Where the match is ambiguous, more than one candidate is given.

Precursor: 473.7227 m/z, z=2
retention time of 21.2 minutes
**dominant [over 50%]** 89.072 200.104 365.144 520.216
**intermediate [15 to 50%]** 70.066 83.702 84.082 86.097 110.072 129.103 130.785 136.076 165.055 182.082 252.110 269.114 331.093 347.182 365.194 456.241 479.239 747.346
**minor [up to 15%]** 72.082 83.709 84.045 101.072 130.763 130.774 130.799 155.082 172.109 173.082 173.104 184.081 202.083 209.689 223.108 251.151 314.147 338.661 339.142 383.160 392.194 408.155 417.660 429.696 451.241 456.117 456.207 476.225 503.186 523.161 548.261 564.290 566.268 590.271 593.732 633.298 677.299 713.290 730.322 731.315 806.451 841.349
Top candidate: AQNLHNSY
Match confidence: very strong
Modified residues: none
Elemental formula: C40H59N13O14
Cleavages seen: 6 of 7
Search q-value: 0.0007
Ions assigned: Q-NH3 immonium 84.045; L/I immonium 86.097; Q immonium 101.072; H immonium 110.072; Y immonium 136.076; a2 172.109; y1 182.082; b2 200.104; int. NS 202.083; int. LH 251.151; int. HN 252.110; y2 269.114; b3 314.147; int. HNS 339.142; y3-H2O 365.144; int. NLH 365.194; y3 383.160; y7-NH3++ 429.696; int. NLHN 479.239; y4-NH3 503.186; y4 520.216; b5 564.290; y5 633.298; y6-NH3 730.322; y6 747.346

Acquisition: The sample material stems from Homo sapiens. The sample: material: leukemic blasts; clinical group: acute myeloid leukemia; extract: MHC class I peptides. Protease: none. Analysis was carried out on Q Exactive HF.